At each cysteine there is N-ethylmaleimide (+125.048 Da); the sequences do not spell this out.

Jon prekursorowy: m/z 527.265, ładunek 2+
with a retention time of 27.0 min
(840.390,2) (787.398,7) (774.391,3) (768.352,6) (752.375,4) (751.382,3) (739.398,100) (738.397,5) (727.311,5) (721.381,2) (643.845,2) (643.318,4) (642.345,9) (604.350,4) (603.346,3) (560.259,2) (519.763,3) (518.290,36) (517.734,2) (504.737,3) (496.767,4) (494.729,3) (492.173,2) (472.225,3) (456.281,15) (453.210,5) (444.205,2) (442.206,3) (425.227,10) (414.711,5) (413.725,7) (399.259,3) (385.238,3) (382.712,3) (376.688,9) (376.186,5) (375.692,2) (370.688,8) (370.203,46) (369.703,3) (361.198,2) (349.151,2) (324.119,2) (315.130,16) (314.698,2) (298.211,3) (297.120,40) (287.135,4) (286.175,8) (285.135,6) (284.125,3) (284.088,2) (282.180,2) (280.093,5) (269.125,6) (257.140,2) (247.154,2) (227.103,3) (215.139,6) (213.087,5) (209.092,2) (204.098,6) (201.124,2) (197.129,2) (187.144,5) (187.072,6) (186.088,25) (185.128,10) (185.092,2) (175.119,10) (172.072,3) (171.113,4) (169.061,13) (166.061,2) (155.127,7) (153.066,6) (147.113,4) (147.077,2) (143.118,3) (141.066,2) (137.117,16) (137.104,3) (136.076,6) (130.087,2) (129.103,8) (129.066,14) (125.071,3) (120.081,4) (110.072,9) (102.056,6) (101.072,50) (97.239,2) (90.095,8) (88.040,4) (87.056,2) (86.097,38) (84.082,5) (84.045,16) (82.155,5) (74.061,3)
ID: EGQPDAGLTR(+10.01), 99%
Monoisotopic mass: 1052.5126 Da
Matched intensity: 61%
Cleavages seen: 7 of 9
Residues whose order the peaks leave open: E1-G2, D5-A6
Annotated peaks: 74.061: T immonium | 84.045: E-H2O immonium | 86.097: L/I immonium | 88.040: D immonium | 101.072: Q immonium | 102.056: a1+ | 129.066: int AG | 143.118: int GL-CO | 169.061: b2-H2O+ | 171.113: int GL | 185.092: int PD-CO | 185.128: y1+ | 186.088: int GQ | 187.072: b2+ | 187.144: int LT-CO | 197.129: int LT-H2O | 213.087: int PD | 215.139: int LT | 284.125: int PDA | 286.175: y2+ | 287.135: a3+ | 297.120: b3-H2O+ | 315.130: b3+ | 361.198: y7-H2O++ | 370.203: y7++ | 399.259: y3+ | 425.227: y8-H2O++ | 456.281: y4+ | 642.345: y6+ | 721.381: y7-H2O+ | 739.398: y7+ | 768.352: b8+

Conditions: Sample: Drosophila melanogaster. The sample: strain: S2R+; material: cells; silac mix: Hakai knockdown (heavy) vs lacZ control knockdown (light), forward. Digestion of the proteins employed trypsin. Measured on Q Exactive Plus (HCD).